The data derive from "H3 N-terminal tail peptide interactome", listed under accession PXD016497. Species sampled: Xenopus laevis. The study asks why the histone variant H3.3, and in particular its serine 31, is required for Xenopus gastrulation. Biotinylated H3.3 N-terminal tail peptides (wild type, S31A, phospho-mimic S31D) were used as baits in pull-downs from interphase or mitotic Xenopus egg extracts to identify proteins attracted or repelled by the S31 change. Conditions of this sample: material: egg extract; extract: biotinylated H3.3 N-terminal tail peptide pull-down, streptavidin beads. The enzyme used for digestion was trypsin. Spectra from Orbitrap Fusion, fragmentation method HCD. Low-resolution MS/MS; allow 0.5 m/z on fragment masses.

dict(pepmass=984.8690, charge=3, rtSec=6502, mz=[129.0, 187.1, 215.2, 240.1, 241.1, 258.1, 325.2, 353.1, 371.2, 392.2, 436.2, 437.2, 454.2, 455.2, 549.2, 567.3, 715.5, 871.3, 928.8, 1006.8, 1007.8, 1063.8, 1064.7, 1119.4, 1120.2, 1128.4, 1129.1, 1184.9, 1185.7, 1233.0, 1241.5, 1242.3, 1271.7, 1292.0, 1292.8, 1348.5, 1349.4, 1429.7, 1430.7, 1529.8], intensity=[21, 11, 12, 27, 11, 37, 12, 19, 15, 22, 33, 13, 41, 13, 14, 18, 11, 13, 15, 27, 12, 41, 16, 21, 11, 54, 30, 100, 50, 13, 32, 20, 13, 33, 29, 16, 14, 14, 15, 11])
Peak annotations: y4 = 392.2, y12 = 1271.7, y14 +GT = 1429.7, y14²⁺ = 715.5, y17²⁺ +IVV = 871.3, y18²⁺ +D = 928.8, y20²⁺ +GV = 1006.8, y21²⁺ +N = 1063.8, y22²⁺ +E = 1128.4, y23²⁺ +L = 1184.9, y24²⁺ +I = 1241.5, y25²⁺ +T = 1292.0, y26²⁺ +L = 1348.5, b2 +EQ = 258.1, b3 +L = 371.2, b10²⁺ = 549.2, y1-H2O = 129.0, y2-NH3 = 187.1, b2-H2O = 240.1, b3-H2O = 353.1, b4-H2O = 454.2, b5-H2O = 567.3, b4-H2O 13C = 455.2, y14 13C = 1430.7
Best match: EQLTILENGVDIVVGTPGRIDDLISTGK 0.90
PTMs: none; Calculated mass: 2951.5815 Da; Precursor error: +1.2 ppm; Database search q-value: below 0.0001; Source protein: ATP-dependent RNA helicase DDX1 (ddx1, A2VD92); Species: Xenopus laevis; Residues whose order the peaks leave open: E1-Q2, G9-V10, I12-V14, G15-T16, P17-I24, S25-K28